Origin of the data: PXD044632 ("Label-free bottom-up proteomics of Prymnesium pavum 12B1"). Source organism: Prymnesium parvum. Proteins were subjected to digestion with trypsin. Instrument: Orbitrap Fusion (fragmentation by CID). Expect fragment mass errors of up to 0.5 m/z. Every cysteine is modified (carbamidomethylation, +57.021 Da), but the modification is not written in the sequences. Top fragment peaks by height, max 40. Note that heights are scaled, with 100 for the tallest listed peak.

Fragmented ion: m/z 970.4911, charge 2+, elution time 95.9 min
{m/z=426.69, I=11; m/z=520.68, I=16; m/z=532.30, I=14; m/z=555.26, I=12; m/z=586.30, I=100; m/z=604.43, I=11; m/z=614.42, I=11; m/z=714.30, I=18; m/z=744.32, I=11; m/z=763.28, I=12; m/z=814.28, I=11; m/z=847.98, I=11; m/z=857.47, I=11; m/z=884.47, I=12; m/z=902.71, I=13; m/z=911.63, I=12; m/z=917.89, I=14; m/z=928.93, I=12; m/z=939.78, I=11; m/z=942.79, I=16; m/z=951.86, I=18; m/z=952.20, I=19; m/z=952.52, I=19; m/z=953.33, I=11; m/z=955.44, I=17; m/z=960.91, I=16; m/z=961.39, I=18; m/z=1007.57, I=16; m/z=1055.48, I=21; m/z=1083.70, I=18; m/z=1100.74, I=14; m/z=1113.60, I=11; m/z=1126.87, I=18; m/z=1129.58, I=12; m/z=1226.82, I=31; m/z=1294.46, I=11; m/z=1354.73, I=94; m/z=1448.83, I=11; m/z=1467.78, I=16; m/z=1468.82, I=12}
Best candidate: SAQDALSALQQLQPENAR (confidence 90%)
Modified residues: none
Monoisotopic mass: 1938.9759 Da
Precursor error: -4.3 ppm
Share of listed intensity explained: 48%
Bonds covered: 7 of 17
Taxon: Prymnesium parvum
Residues the ladder does not order: S1-A5, S7-A8, Q13-R18
Peaks accounted for: 586.30 (y5+ or b6+); 1354.73 (y12+); 1226.82 (b12+); 714.30 (y6+); 961.39 (precursor-H2O++); 1083.70 (y9+); 955.44 (y8+); 1467.78 (y13+); 1468.82 (y13+ 13C); 744.32 (b8+); 1113.60 (b11+); 857.47 (b9+)